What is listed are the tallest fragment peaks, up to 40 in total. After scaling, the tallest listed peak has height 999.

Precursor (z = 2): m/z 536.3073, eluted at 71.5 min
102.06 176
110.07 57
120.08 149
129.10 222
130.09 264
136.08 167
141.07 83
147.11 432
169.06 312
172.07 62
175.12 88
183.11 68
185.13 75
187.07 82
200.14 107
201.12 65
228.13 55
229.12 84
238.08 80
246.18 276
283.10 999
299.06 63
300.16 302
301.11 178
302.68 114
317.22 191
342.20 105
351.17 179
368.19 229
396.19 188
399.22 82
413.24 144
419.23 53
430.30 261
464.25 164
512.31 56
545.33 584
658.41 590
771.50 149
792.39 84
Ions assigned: y1 147.11 | y2 246.18 | y3 317.22 | y4 430.30 | y5 545.33 | y6 658.41 | y7 771.50 | b2 187.07 | b3 301.11 | y1-H2O 129.10 | y1-NH3 130.09 | b2-H2O 169.06 | b3-H2O 283.10 | b4-H2O 396.19 | a1 102.06 | internal GN 172.07 | internal LA 185.13 | internal NL-CO 200.14 | internal LD-CO 201.12 | internal NL 228.13 | internal LD 229.12 | internal DLA 300.16 | internal LLD 342.20 | internal DLAV 399.22 | internal LDLA 413.24
Top hit: EGNLLDLAVK, firm, 99%
Mods: none
Molecular formula: C47H82N12O16
Calculated monoisotopic mass: 1070.5972 Da
Cleavages seen: 8 of 9
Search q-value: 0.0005

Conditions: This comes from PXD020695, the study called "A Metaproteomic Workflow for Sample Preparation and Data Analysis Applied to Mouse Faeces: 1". Digest: trypsin. Acquisition details: instrument Q Exactive HF, fragmentation HCD.